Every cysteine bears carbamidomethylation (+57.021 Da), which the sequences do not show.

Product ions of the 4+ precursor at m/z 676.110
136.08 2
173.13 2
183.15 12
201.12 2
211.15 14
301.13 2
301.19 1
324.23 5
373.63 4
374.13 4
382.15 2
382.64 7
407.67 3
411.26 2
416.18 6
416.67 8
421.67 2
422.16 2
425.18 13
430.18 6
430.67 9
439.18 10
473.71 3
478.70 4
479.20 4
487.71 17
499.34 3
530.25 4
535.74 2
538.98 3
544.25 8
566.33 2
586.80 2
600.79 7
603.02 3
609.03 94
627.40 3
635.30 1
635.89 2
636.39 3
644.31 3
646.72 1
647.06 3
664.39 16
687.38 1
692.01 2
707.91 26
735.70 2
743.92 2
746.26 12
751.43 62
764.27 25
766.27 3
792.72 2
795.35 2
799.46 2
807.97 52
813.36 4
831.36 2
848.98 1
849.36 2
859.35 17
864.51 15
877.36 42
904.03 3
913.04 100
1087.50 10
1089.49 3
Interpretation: YHM[+15.9949]DNSLPIISSGSEVSLKQPVRK
ID confidence: high, 90%
Runners-up: none found
Modified residues: oxidation on M3 | Calculated mass: 2700.3905 Da | Share of listed intensity explained: 89% | From protein: SHC-transforming protein 4 (SHC4, Q6S5L8) | Position in protein: 596-619 | Observed mass: 2700.411 Da | Residues the ladder does not order: Y1-H2, M3-S6, S14-K19, P21-K24
Identified fragments: y17++ = 913.04; y17+++ = 609.03; y14++ = 751.43; y15++ = 807.97; b7 = 877.36; y13++ = 707.91; b6 = 764.27; b7-H2O = 859.35; b8++ = 487.71; y12++ = 664.39; y16++ = 864.51; internal-LP = 211.15; b6-H2O = 746.26; internal-LP-CO = 183.15; b9 = 1087.50; b7++ = 439.18; b7-NH3++ = 430.67; b9++ = 544.25; b6++ = 382.64; b10++ = 600.79; b7-H2O++ = 430.18; internal-LPI = 324.23; b6-H2O++ = 373.63; b8-NH3++ = 479.20; b7-CH4SO = 813.36; b8-H2O++ = 478.70; b6-NH3++ = 374.13; y4 = 499.34; y5 = 627.40; b11++ = 644.31; y17-H2O++ = 904.03; y15+++ = 538.98; y18+++ isotope = 647.06; b9-NH3++ = 535.74; internal-SL = 201.12; internal-SLPI = 411.26; b2 = 301.13; Y immonium = 136.08; y15-NH3++ = 799.46; a7 = 849.36; internal-SL-CO = 173.13; y11++ = 635.89; y18+++ = 646.72; b11-H2O++ = 635.30

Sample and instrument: Taxonomy: Homo sapiens. The peptides come from proteins digested with trypsin. Frag. method: HCD.